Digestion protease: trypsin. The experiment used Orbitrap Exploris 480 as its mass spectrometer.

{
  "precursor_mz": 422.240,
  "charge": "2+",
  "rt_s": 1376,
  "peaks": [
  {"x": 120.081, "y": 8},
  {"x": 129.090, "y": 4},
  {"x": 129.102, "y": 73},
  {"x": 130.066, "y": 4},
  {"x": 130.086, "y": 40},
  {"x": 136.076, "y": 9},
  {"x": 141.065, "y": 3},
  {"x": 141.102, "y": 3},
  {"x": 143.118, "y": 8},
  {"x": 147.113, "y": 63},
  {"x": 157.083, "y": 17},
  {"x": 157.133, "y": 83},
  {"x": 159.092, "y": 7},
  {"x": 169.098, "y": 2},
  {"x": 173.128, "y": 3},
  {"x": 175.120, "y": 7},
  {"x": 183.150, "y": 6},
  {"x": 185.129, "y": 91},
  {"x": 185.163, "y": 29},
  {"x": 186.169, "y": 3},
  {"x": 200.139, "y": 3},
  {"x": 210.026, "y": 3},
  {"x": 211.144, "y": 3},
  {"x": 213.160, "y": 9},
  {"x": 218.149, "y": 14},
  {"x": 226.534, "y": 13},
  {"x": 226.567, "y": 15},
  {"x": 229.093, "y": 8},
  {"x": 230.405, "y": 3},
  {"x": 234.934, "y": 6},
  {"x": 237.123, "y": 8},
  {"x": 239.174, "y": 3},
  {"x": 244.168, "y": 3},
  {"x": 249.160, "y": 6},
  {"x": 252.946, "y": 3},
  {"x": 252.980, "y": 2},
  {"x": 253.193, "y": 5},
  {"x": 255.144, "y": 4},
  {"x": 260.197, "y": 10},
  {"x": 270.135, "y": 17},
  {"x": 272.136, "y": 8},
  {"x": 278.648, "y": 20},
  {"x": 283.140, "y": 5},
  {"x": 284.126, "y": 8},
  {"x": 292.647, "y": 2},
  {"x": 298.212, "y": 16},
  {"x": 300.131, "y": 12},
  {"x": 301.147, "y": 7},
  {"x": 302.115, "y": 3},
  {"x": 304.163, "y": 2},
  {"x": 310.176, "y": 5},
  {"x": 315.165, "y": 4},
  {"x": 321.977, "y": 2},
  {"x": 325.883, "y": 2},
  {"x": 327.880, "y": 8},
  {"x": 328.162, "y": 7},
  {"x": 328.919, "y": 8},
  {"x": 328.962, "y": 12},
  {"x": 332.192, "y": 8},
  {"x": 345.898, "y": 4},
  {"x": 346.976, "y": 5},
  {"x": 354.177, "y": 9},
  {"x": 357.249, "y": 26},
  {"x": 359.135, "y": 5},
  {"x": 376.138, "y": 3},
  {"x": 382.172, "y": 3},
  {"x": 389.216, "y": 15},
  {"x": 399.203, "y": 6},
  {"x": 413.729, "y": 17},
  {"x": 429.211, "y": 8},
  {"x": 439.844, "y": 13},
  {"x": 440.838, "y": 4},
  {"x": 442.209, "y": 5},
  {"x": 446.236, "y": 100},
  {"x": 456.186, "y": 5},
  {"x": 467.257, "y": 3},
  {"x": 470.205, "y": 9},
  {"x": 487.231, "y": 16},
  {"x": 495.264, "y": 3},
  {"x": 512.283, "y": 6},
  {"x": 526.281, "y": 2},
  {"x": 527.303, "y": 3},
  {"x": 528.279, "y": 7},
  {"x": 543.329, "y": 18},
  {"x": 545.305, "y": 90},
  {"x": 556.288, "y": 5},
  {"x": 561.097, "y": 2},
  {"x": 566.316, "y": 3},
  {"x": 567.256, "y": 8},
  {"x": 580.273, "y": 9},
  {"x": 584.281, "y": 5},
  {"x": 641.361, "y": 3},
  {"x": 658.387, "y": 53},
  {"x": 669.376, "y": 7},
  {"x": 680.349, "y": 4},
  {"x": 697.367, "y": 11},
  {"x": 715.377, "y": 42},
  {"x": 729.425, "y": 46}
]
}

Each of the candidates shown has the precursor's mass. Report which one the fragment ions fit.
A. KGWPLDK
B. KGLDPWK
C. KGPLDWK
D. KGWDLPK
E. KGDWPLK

E, sequence KGDWPLK.

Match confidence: 98%
What each peak is: y1 (147.11), y2 (260.20), y3 (357.25), y4 (543.33), y6 (715.38), b3 (301.15), b4 (487.23), b5 (584.28), b5(2+) (292.65), b6 (697.37), y1-18 (129.10), y1-17 (130.09), b2-17 (169.10), b3-18 (283.14), b3-17 (284.13), b4-17 (470.21), b5-17 (567.26), a5 (556.29), a6 (669.38), prec-17(2+) (413.73), int. GDW (359.14), int. GDWP (456.19), imm(W) (159.09)